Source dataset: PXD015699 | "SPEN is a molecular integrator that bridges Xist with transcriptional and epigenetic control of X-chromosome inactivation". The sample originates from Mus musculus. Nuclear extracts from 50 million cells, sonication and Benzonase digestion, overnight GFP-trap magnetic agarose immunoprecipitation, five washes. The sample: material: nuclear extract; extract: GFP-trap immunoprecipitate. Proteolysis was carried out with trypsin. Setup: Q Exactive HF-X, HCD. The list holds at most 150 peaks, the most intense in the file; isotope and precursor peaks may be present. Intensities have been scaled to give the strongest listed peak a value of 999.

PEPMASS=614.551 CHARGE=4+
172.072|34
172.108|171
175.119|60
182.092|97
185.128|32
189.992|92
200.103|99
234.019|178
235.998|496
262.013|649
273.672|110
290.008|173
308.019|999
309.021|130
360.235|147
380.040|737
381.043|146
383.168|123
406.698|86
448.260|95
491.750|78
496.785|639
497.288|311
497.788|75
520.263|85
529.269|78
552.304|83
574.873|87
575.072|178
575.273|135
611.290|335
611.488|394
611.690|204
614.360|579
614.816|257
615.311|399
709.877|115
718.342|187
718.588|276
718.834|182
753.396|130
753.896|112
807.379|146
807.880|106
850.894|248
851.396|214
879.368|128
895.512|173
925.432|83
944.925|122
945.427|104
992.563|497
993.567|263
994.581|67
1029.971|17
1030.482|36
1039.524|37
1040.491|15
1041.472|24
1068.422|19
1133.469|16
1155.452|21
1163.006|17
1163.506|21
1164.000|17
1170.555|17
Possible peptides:
  GGGGPGGGGPGGGGASGGPSQPPGGGGPGIRK (prob. 60%)
Measured neutral mass: 2454.175 Da
What each peak is: 172.072 b3, 383.168 b6, 448.260 y10^2+, 496.785 y11^2+, 497.288 y11^2+ M+1, 497.788 y11^2+ M+2, 552.304 y12-NH3^2+, 709.877 y16^2+, 753.396 y17^2+, 753.896 y17^2+ M+1, 879.368 b14, 895.512 y10, 992.563 y11, 993.567 y11 M+1, 1133.469 b18-H2O